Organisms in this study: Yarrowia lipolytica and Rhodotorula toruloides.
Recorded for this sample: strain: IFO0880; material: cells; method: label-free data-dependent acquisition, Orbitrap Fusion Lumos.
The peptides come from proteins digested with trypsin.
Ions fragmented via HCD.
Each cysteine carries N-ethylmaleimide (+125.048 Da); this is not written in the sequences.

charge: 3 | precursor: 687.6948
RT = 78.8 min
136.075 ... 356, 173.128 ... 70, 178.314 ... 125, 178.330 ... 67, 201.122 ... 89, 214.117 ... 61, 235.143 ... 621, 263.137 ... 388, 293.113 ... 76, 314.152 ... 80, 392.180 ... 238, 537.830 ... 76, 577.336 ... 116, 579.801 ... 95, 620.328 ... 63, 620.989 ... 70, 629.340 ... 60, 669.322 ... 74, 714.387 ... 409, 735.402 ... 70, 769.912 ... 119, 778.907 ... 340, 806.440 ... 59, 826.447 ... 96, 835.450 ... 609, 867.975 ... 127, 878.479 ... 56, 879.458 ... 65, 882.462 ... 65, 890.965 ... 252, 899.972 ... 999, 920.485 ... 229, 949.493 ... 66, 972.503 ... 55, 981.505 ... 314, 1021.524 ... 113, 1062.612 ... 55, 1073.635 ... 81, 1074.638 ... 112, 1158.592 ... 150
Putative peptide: VYELEGLVHTPM(ox)VPFSVK (confidence 0.99)
Chemical formula: C96H149N21O27S
Theoretical neutral mass: 2060.0652 Da
Share of listed intensity explained: 78%
Backbone bonds with an ion: 9 of 17
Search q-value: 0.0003
Neutral mass: 2060.063 Da
Residues the ladder does not order: G6-L7, H9-T10, P11-V13, P14-K18
Assignments:
immonium Y	136.075
a2	235.143
b2	263.137
YE internal	293.113
b3	392.180
y5	577.336
y10^2+	579.801
y11-18^2+	620.328
y11^2+	629.340
y13^2+	714.387
y14^2+	778.907
y15-18^2+	826.447
y15^2+	835.450
y16-64^2+	867.975
y16-18^2+	890.965
y16^2+	899.972
y8	920.485
y17-18^2+	972.503
y17^2+	981.505
y10	1158.592